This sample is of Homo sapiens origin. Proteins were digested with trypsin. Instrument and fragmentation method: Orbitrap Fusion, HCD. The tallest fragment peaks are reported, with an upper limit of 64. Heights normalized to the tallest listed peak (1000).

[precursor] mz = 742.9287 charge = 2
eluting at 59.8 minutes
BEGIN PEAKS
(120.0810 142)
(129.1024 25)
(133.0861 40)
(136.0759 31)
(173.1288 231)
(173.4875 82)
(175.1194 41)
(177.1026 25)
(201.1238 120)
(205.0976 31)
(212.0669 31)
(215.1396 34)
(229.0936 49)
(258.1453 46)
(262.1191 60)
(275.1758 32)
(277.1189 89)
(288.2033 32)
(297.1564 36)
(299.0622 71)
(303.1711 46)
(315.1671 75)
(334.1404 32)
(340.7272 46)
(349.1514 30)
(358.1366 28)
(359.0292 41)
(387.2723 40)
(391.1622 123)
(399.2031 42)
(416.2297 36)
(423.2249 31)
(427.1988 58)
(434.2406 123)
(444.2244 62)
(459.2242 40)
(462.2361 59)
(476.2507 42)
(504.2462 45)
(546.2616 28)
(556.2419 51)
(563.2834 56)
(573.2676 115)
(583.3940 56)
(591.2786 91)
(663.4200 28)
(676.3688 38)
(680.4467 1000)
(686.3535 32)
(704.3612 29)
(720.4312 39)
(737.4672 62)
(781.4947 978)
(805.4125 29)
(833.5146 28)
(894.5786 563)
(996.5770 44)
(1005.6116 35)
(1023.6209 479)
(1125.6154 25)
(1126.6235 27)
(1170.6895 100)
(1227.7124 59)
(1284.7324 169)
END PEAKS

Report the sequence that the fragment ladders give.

For precursor m/z 742.9287 and charge 2+: neutral mass 1483.843 Da.

Reading from the C-terminal end, the y series starts at water plus a proton (19.018):
y1 175.1194: +156.1016 = R
y2 288.2033: +113.0839 = L/I
y3 387.2723: +99.0690 = V
y5 583.3940: +196.1217 = a gap (could be P + V, in either order)
y6 680.4467: +97.0527 = P
y7 781.4947: +101.0480 = T
y8 894.5786: +113.0839 = L/I
y9 1023.6209: +129.0423 = E
y10 1170.6895: +147.0686 = F
y11 1227.7124: +57.0229 = G
y12 1284.7324: +57.0200 = G
Subtracting the last y ion from MH+: 200.12 = a gap (could be L/I + S, or T + V, in either order)

b series, reading in from the N-terminus, initial value a proton (1.007):
b2 201.1238: +200.1165 = a gap (could be L/I + S, or T + V, in either order)
b3 258.1453: +57.0215 = G
b4 315.1671: +57.0218 = G
b5 462.2361: +147.0690 = F
b6 591.2786: +129.0425 = E
b7 704.3612: +113.0826 = L/I
b8 805.4125: +101.0513 = T

These steps get as far as [gap 200.1165]GGFELTP[gap 196.1217]VLR, leaving the gaps open. Each L may be isoleucine.

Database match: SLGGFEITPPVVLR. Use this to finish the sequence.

200.1165 Da is SL, whose residues add up to 200.116.
196.1217 Da is PV, whose residues add up to 196.121.
Peptide mass: 1483.840 Da (calculated).

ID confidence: 99%
Peak assignments: immonium F (120.0810) | a2 (173.1288) | y1 (175.1194) | internal GF-CO (177.1026) | b2 (201.1238) | internal GF (205.0976) | internal IT (215.1396) | b3 (258.1453) | internal GGF (262.1191) | internal FE (277.1189) | y2 (288.2033) | b4-H2O (297.1564) | b4 (315.1671) | internal GFE (334.1404) | y3 (387.2723) | internal GGFE (391.1622) | a5 (434.2406) | b5-H2O (444.2244) | b5 (462.2361) | a6 (563.2834) | b6-H2O (573.2676) | y5 (583.3940) | b6 (591.2786) | y6-NH3 (663.4200) | a7 (676.3688) | y6 (680.4467) | b7-H2O (686.3535) | b7 (704.3612) | y7 (781.4947) | b8 (805.4125) | y8 (894.5786) | y9-H2O (1005.6116) | y9 (1023.6209) | y10 (1170.6895) | y11 (1227.7124) | y12 (1284.7324)